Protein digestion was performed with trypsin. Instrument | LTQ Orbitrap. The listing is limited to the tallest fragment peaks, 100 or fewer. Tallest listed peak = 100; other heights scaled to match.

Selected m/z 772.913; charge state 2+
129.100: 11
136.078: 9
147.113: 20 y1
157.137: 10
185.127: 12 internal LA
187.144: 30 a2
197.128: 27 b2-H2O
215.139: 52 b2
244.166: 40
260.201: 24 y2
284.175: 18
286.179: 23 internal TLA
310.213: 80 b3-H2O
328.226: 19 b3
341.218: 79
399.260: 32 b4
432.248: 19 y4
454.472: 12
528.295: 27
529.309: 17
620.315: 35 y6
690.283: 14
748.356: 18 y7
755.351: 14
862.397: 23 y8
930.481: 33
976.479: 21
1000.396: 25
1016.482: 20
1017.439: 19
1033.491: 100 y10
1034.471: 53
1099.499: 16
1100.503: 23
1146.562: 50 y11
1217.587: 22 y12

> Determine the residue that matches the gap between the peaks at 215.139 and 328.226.
The residue mass of leucine or isoleucine (L/I) is 113.084, which matches the gap of 113.087.

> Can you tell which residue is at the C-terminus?
The residue is lysine (K).

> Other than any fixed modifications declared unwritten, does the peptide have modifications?
None to report.

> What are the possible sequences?
  LTLAIGNNQGMGDIK: confident, 99%

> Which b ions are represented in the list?
b2, b3 and b4.